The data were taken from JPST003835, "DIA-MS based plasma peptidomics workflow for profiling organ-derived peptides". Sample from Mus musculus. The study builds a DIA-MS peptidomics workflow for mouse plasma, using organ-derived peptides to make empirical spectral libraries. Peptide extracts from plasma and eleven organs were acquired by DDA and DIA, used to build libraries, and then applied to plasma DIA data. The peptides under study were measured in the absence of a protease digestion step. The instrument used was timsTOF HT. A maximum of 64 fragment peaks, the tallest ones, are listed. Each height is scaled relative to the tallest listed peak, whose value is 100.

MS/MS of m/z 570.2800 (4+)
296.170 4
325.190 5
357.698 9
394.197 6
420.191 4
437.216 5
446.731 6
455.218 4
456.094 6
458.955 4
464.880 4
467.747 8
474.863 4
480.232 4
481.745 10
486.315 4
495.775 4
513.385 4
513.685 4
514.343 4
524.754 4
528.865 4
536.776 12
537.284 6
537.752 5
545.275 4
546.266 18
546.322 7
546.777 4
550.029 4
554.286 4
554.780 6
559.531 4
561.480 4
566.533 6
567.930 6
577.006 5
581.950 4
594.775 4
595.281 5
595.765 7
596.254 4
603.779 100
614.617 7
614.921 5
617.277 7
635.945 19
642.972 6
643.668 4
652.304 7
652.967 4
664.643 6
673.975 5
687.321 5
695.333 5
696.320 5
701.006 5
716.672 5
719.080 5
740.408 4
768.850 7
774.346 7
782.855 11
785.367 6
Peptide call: RERFSQSAEDPSSSHM(ox)GIKI, probability 90%
Modified residues: oxidation on M16
Theoretical neutral mass: 2277.0808 Da
Share of listed intensity explained: 48%
Cleavages seen: 7 of 19
Species: Mus musculus
Peak annotations: 357.70: y6^2+; 394.20: b6-17^2+; 437.22: b7-18^2+; 481.75: b8^2+; 536.78: y10^2+; 537.75: b9-17^2+; 546.27: b9^2+; 567.93: b15^3+; 594.78: b10-18^2+; 595.28: b10-18^2+ 13C; 603.78: b10^2+; 635.95: b17^3+; 652.30: b11^2+; 774.35: b14-17^2+; 782.86: b14^2+